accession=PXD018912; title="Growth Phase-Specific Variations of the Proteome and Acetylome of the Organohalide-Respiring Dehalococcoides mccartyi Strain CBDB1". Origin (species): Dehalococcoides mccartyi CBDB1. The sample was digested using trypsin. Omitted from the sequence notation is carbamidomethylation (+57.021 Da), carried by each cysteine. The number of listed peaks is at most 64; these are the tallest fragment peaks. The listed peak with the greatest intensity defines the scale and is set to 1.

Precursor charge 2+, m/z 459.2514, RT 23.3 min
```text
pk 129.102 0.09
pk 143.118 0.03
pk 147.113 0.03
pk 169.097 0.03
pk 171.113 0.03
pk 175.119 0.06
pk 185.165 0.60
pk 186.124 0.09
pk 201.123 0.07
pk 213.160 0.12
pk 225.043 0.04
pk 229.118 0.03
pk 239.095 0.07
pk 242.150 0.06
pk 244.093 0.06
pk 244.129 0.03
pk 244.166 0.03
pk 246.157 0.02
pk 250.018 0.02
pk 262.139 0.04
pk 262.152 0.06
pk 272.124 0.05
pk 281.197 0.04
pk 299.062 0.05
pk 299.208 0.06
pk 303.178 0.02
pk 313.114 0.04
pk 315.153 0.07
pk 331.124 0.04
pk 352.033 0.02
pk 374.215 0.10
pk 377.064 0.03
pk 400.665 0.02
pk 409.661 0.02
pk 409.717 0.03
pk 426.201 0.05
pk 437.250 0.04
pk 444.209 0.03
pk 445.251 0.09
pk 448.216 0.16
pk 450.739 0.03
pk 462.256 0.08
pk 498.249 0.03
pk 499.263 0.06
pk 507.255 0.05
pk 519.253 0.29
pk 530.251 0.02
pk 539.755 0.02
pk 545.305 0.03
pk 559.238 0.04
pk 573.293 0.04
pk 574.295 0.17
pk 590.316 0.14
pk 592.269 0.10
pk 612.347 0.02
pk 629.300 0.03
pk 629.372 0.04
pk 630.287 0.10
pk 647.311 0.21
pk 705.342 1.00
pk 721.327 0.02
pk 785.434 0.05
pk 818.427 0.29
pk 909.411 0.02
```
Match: VIDQSLDK [0.99]
PTMs: none
Calculated monoisotopic mass: 916.4866 Da
Share of listed intensity explained: 51%
Bond coverage: 6 of 7
From protein: ATP synthase subunit b (atpF, Q3ZZU1)
Position in protein: 142-149
Organism: Dehalococcoides mccartyi
Observed mass: 916.488 Da
Order not fixed by the main ion series: S5-L6
Identified fragments: y1+ 147.113, y2+ 262.139, y4+ 462.256, y5+ 590.316, y6+ 705.342, y7+ 818.427, y7++ 409.717, b2+ 213.160, y1-H2O+ 129.102, y2-H2O+ 244.129, y5-NH3+ 573.293, a2+ 185.165, precursor-NH3++ 450.739, internal SL 201.123, internal ID 229.118, internal DQ 244.093, internal DQS-H2O 313.114, internal DQS 331.124, internal IDQS 444.209